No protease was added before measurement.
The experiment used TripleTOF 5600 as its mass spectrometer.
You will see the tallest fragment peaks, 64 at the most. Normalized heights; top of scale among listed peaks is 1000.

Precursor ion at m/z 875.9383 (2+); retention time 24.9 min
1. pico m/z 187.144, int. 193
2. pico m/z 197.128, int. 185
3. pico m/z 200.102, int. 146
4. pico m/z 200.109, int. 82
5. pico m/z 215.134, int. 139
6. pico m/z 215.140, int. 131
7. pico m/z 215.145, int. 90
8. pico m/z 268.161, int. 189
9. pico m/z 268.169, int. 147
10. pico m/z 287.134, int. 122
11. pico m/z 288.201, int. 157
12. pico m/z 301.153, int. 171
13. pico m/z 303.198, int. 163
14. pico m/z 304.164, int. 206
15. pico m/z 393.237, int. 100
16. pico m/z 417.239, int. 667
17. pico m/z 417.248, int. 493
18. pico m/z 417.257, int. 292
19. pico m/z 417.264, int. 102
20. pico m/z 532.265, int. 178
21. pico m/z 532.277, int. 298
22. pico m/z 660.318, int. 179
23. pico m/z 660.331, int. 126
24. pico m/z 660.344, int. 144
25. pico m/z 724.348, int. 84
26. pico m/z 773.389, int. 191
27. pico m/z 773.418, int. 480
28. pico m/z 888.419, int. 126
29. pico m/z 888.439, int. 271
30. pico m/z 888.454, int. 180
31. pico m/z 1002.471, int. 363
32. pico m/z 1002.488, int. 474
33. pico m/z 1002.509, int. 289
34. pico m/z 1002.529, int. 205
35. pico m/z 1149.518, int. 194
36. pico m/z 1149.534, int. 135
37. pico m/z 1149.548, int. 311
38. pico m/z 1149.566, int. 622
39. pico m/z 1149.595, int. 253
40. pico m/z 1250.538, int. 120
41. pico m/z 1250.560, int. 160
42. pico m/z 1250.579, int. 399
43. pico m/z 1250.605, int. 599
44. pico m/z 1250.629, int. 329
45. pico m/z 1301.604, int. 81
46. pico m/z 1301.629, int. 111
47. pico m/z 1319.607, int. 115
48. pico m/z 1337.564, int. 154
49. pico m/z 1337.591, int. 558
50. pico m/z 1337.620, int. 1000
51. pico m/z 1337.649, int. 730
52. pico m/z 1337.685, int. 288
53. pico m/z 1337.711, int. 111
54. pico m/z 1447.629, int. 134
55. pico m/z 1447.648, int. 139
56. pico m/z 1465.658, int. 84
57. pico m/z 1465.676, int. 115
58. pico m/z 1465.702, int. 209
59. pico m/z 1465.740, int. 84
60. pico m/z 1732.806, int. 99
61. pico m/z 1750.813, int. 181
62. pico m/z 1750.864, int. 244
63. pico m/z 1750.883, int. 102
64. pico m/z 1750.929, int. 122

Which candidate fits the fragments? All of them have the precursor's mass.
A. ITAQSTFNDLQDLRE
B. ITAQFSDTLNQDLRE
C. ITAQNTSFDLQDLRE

A
Matched b and y ion counts: 12 for A, 7 for B and 9 for C.

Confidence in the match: very strong
Marked peaks: 304.164 y2; 417.248 y3; 532.277 y4; 660.331 y5; 773.418 y6; 888.439 y7; 1002.488 y8; 1149.548 y9; 1250.605 y10; 1337.620 y11; 1465.702 y12; 215.140 b2; 287.134 y2-NH3; 1319.607 y11-H2O; 660.318 y11-H2O++; 724.348 y12-H2O++; 197.128 b2-H2O; 268.169 b3-H2O; 187.144 a2; 1750.864 p; 301.153 TAQ internal